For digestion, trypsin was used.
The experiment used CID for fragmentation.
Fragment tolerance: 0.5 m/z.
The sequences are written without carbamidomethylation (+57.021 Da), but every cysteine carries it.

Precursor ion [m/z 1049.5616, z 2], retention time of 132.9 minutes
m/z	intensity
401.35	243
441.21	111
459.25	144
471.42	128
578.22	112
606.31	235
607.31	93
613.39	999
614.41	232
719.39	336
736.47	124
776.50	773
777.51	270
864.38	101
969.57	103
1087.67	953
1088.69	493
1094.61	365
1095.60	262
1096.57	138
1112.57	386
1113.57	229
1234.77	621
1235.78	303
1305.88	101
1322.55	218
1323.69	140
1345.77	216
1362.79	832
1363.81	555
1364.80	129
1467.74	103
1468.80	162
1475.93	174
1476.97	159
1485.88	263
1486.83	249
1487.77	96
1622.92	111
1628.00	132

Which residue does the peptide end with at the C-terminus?
Arginine (R)

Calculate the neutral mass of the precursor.
Take the m/z, subtract 1.00728, multiply what remains by 2, and you get 2097.109 Da.

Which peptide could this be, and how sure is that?
QLSM(+15.99)FIQFTPIYPDIIR
Reliability: secure, 99%

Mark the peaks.
y3 = 401.35, b4-NH3 = 459.25, b5-NH3 = 606.31, b5-NH3 13C = 607.31, y5 = 613.39, y5 13C = 614.41, b6-NH3 = 719.39, b6 = 736.47, y6 = 776.50, y6 13C = 777.51, b7 = 864.38, y8-NH3 = 969.57, y9 = 1087.67, y9 13C = 1088.69, b9-H2O = 1094.61, b9 = 1112.57, b9 13C = 1113.57, y10 = 1234.77, y10 13C = 1235.78, y11-NH3 = 1345.77, y11 = 1362.79, y11 13C = 1363.81, b12-H2O = 1467.74, b12-NH3 = 1468.80, y12 = 1475.93, y12 13C = 1476.97, b12 = 1485.88, b12 13C = 1486.83, y13 = 1622.92

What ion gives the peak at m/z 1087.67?
m/z 1087.67 is assigned as y9, that is, the last 9 residues (TPIYPDIIR), charge 1+.